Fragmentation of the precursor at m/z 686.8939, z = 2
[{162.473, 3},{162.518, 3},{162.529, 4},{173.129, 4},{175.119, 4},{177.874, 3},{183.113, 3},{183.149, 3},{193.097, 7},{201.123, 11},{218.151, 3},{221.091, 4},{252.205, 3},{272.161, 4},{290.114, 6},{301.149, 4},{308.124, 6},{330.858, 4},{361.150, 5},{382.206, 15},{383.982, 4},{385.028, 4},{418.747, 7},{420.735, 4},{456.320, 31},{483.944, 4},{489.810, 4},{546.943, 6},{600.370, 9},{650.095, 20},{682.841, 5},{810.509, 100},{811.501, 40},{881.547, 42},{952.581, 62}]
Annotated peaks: y4 at 456.320 | y6 at 600.370 | y8 at 810.509 | y9 at 881.547 | y10 at 952.581 | b2 at 221.091 | b3 at 308.124 | b3-H2O at 290.114 | a2 at 193.097 | SI-CO internal at 173.129 | SI-H2O internal at 183.113 | SI internal at 201.123 | SIA internal at 272.161
Interpretation: GYSIAAPLGSPLVK [confident, 99%]
Molecular formula: C64H105N15O18
Calculated monoisotopic mass: 1371.7762 Da
Error: -2.2 ppm
Explained intensity: 66%
Bonds covered: 7 of 13
Measured neutral mass: 1371.773 Da
Order taken from the database: G1-Y2, P7-L8, G9-S10, P11-K14

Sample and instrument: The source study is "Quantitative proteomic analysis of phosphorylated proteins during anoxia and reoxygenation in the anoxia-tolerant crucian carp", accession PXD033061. Source organism: Carassius carassius. Sample conditions: material: brain; extract: phosphopeptides (TiO2 enrichment). Proteins were cut into peptides with trypsin. Instrument | Q Exactive.